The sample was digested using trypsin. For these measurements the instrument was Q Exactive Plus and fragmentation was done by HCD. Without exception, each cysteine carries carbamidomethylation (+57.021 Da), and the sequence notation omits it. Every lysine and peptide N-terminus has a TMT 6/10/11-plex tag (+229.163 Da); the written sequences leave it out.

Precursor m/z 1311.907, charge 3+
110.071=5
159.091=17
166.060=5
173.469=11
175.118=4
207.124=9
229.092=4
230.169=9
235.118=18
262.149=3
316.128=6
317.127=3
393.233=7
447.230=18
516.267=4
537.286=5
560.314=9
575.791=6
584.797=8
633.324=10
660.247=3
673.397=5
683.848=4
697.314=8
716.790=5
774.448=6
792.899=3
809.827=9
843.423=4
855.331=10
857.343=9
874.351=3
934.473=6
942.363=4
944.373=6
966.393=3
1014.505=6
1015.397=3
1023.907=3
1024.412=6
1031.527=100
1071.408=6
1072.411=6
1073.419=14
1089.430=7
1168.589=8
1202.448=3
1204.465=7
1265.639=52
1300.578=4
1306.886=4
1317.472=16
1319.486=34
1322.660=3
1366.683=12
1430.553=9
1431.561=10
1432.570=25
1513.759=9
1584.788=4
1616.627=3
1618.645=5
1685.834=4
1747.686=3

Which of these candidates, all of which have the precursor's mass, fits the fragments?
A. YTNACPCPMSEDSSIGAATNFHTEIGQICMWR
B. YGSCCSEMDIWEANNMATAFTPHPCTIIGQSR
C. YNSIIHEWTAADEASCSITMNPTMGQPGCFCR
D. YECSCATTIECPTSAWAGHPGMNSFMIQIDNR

Final answer: B, YGSCCSEMDIWEANNMATAFTPHPCTIIGQSR. Matched ions (b and y): 2 for A, 31 for B, 2 for C and 2 for D.

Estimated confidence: 99%
What each peak is: 110.071 (H immonium) | 159.091 (W immonium) | 175.118 (y1) | 207.124 (internal-PH-CO) | 229.092 (internal-NN) | 230.169 (cleaved tag) | 235.118 (internal-PH) | 262.149 (y2) | 316.128 (internal-WE) | 317.127 (internal-NMA) | 393.233 (b1) | 447.230 (y4) | 516.267 (y9^2) | 537.286 (b3) | 560.314 (y5) | 575.791 (y10-H2O^2) | 584.797 (y10^2) | 633.324 (y11^2) | 673.397 (y6) | 683.848 (y12^2) | 697.314 (b4) | 774.448 (y7) | 792.899 (y14^2) | 843.423 (y15^2) | 857.343 (b5) | 934.473 (y8) | 944.373 (b6) | 1014.505 (y9-NH3) | 1031.527 (y9) | 1073.419 (b7) | 1168.589 (y10) | 1204.465 (b8) | 1265.639 (y11) | 1319.486 (b9) | 1366.683 (y12) | 1432.570 (b10) | 1513.759 (y13) | 1584.788 (y14) | 1618.645 (b11) | 1685.834 (y15) | 1747.686 (b12)